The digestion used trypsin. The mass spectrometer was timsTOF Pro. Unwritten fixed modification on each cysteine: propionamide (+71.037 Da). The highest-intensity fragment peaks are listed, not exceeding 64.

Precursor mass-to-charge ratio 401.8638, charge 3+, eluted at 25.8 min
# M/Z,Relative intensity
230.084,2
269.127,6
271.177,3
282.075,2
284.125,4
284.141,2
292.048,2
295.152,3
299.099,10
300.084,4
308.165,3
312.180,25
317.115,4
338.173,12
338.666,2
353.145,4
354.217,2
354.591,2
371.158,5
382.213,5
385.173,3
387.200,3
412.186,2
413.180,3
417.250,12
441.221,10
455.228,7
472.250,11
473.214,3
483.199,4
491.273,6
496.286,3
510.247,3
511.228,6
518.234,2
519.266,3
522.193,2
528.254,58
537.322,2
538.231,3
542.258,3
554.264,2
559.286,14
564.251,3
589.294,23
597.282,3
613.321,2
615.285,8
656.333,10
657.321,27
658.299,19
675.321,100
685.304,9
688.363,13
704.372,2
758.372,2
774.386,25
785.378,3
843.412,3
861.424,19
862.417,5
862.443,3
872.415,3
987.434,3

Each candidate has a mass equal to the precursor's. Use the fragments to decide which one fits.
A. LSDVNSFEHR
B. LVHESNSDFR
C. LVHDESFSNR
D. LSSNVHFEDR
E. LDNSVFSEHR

Answer: E
For the b and y ions, the match counts are 3 for A, 0 for B, 0 for C, 0 for D and 6 for E.

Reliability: 0.99
Annotated peaks: y5 at 675.321; y4 at 528.254; y2 at 312.180; y6 at 774.386; y7 at 861.424; y5-NH3 at 658.299; y3 at 441.221; y4-NH3 at 511.228; y4-H2O at 510.247; y2-NH3 at 295.152; y7-H2O at 843.412; b4-H2O at 412.186